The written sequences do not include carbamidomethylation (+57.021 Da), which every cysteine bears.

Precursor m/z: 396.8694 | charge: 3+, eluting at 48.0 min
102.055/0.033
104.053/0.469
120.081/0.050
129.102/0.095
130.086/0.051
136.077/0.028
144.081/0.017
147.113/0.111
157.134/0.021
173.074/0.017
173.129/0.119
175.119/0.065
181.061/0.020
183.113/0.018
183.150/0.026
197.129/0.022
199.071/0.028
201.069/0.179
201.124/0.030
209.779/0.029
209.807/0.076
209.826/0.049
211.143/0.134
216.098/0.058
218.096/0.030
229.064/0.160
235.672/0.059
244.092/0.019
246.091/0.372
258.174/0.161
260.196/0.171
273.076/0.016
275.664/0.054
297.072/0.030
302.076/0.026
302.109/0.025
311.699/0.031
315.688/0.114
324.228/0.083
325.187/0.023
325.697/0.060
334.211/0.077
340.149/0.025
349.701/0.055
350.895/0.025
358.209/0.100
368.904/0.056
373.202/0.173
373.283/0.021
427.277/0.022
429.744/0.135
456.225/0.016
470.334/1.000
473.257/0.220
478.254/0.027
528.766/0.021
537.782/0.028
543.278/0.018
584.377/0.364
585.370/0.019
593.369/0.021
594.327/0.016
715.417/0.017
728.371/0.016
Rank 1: NESLDDALRR
Probability: 0.99
Modified residues: none
Formula: C47H81N17O19
Calculated monoisotopic mass: 1187.5895 Da
Cleavages seen: 7 of 9
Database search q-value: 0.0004
Measured neutral mass: 1187.586 Da
Interpreted peaks: y1 (175.119), y4²⁺ (258.174), y5²⁺ (315.688), y6²⁺ (373.202), y7²⁺ (429.744), y8²⁺ (473.257), y9²⁺ (537.782), b2 (244.092), y3-NH3 (427.277), y6-NH3 (728.371), a2 (216.098), E immonium (102.055)

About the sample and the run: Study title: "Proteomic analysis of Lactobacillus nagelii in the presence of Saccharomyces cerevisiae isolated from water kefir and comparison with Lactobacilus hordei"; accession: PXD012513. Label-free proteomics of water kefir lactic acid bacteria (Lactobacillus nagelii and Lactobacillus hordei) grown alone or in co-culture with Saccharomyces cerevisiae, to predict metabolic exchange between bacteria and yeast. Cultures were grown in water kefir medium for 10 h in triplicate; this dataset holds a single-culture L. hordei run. Sample details: organism: Liquorilactobacillus hordei; strain: TMW 1.1822; material: whole culture cells; treatment: none (single culture); time: 10 hour; medium: water kefir medium. The proteins were cleaved with trypsin. Measured on Q Exactive HF (HCD).